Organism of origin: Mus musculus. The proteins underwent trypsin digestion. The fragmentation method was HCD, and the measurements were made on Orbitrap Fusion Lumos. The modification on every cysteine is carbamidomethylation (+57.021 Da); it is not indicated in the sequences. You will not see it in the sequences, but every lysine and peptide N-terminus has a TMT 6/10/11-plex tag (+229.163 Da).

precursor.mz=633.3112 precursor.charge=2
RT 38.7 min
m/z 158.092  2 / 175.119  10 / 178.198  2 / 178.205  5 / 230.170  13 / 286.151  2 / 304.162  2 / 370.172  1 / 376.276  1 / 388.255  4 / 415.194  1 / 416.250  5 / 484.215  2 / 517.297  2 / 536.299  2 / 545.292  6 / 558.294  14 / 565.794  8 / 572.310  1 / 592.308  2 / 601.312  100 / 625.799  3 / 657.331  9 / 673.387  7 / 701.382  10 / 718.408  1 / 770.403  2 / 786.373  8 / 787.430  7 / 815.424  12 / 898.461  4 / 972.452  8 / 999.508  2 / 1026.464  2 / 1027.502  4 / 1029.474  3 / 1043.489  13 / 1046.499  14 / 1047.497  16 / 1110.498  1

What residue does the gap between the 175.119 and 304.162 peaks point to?
The difference is 129.043, which corresponds to glutamate (E), residue mass 129.043.

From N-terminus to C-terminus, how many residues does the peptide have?
Peptide length = 8 residues.

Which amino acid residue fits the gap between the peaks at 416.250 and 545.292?
Measured gap 129.042 versus residue mass 129.043: a match to glutamate (E).

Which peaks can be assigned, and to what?
175.119 → y1
304.162 → y2
416.250 → b1
545.292 → b2
701.382 → b4
815.424 → b5
158.092 → y1-NH3
286.151 → y2-H2O
657.331 → y6-CH4SO
786.373 → y7-CH4SO
898.461 → b6-CH4SO
1027.502 → b7-CH4SO
388.255 → a1
517.297 → a2
673.387 → a4
787.430 → a5
601.312 → parent-CH4SO++
230.170 → tag ion

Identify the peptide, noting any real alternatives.
WEGVNM(ox)ER
Est. probability: 99%

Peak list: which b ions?
b1, b2, b4 and b5.

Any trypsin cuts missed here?
Zero missed sites.

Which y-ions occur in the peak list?
y1 and y2.

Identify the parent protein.
Electron transfer flavoprotein-ubiquinone oxidoreductase, mitochondrial (Etfdh, Q921G7), residues 56 to 63.